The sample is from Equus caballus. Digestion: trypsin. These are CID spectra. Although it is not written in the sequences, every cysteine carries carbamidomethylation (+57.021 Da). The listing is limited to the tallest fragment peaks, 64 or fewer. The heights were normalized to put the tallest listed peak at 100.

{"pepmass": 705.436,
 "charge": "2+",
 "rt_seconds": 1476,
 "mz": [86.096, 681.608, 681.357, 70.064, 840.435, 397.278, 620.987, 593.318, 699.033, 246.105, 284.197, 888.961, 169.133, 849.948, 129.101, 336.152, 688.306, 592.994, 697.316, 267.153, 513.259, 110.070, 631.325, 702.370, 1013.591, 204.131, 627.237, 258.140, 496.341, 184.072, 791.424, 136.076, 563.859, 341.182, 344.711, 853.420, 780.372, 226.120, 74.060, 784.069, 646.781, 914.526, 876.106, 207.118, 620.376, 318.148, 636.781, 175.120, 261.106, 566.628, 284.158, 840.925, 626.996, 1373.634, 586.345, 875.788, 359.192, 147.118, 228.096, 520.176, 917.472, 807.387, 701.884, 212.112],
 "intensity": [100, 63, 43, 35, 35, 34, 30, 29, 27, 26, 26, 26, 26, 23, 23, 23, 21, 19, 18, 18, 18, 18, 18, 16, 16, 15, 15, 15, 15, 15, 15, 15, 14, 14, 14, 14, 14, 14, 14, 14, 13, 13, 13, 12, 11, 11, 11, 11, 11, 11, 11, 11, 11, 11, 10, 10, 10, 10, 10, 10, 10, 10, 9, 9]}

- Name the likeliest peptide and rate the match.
  1. GLLIVNTLPWKR (almost certain)

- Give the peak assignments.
  m/z 175.120: y1
m/z 586.345: y4
m/z 914.526: y7
m/z 1013.591: y8
m/z 620.376: y10(2+)
m/z 284.197: b3
m/z 397.278: b4
m/z 496.341: b5
m/z 70.064: immonium P
m/z 74.060: immonium T
m/z 86.096: immonium L/I

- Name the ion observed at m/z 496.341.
  You are looking at b5 at m/z 496.341, which corresponds to the first 5 residues (GLLIV), charge 1+.

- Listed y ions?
  y1, y4, y7, y8 and y10.